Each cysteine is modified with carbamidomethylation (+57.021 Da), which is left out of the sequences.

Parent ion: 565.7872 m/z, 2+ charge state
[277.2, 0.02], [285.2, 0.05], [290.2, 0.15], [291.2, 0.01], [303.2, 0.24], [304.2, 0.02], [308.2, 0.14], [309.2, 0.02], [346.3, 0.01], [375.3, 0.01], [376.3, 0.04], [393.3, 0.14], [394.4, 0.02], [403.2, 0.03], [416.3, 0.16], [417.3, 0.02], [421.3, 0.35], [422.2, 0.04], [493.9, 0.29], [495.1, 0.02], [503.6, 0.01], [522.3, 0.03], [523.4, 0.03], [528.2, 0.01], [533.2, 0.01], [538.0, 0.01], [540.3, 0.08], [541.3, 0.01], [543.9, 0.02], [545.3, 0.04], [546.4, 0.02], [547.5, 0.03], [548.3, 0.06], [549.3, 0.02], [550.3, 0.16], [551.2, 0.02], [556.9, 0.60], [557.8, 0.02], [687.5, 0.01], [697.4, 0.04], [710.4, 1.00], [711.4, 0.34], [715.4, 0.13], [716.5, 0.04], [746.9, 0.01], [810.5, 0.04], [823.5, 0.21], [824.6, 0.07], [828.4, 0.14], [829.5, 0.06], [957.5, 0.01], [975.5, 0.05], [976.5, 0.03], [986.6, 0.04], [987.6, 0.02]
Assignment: GSYLFFLFH (99%)
Calculated monoisotopic mass: 1129.5597 Da | Precursor error: +0.2 ppm | Intensity explained: 91% | Bond coverage: 6 of 8 | Precursor neutral mass: 1129.560 Da | Order taken from the database: G1-S2
Explained peaks: 303.2: y2+, 416.3: y3+, 710.4: y5+, 823.5: y6+, 986.6: y7+, 493.9: y7++, 308.2: b3+, 421.3: b4+, 715.4: b6+, 828.4: b7+, 975.5: b8+, 285.2: y2-H2O+, 545.3: y4-H2O+, 290.2: b3-H2O+, 403.2: b4-H2O+, 550.3: b5-H2O+, 697.4: b6-H2O+, 810.5: b7-H2O+, 393.3: a4+, 540.3: a5+, 556.9: precursor-H2O++, 417.3: y3+ isotope, 422.2: b4+ isotope, 546.4: y4-H2O+ isotope, 551.2: b5-H2O+ isotope, 711.4: y5+ isotope, 716.5: b6+ isotope, 824.6: y6+ isotope, 829.5: b7+ isotope, 976.5: b8+ isotope, 987.6: y7+ isotope

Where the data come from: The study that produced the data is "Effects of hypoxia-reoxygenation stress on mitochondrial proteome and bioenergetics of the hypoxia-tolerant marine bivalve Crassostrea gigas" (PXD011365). Sampled organism(s): Magallana gigas. Recorded for this sample: material: gill mitochondria; extract: phosphoprotein-enriched mitochondrial proteins. Digestion of the proteins employed trypsin. Fragment tolerance: 0.5 m/z.